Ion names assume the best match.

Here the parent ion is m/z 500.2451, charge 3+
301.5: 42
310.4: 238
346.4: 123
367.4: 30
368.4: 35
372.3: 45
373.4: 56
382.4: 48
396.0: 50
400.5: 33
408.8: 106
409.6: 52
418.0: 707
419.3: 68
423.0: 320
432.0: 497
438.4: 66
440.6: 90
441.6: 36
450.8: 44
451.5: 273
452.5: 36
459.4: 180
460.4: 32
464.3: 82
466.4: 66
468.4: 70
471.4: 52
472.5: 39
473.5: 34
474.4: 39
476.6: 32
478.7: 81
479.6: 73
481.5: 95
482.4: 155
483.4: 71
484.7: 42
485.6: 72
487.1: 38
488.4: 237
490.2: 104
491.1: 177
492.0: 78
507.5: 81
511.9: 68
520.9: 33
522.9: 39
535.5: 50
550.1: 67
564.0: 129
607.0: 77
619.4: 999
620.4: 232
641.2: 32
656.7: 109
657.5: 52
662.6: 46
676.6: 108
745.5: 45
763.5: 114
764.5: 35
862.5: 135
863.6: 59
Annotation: [(346.4, "y3 +NGR"), (459.4, "y4 +I"), (619.4, "y5 +C[Carbamidomethyl]"), (310.4, "y5(2+)"), (507.5, "y8(2+) +H[Carbamidomethyl]TV"), (564.0, "y9(2+) +I"), (373.4, "b3 +EGW"), (676.6, "y11-H2O(2+)"), (763.5, "b6-H2O"), (862.5, "b7-H2O"), (432.0, "b7-H2O(2+)"), (460.4, "y4 isotope"), (620.4, "y5 isotope"), (764.5, "b6-H2O isotope"), (863.6, "b7-H2O isotope")]
Candidate: EGWIH[Carbamidomethyl]TVC[Carbamidomethyl]INGR
Match confidence: 0.60
Runners-up: E[Carbamidomethyl]GWIHTVC[Carbamidomethyl]INGR [0.10]; something else [0.30]
Measured neutral mass: 1497.713 Da

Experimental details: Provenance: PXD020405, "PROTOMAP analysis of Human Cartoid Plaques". Taxonomy: Homo sapiens. Sample conditions: material: carotid atherosclerotic plaque tissue; clinical group: carotid atherosclerosis; method: SDS-PAGE in-gel tryptic digest, label-free LC-MS/MS; fraction: gel band 3. Digestion was done with trypsin. Precursor fragmentation: CID. Fragment m/z values are accurate only to about 0.5.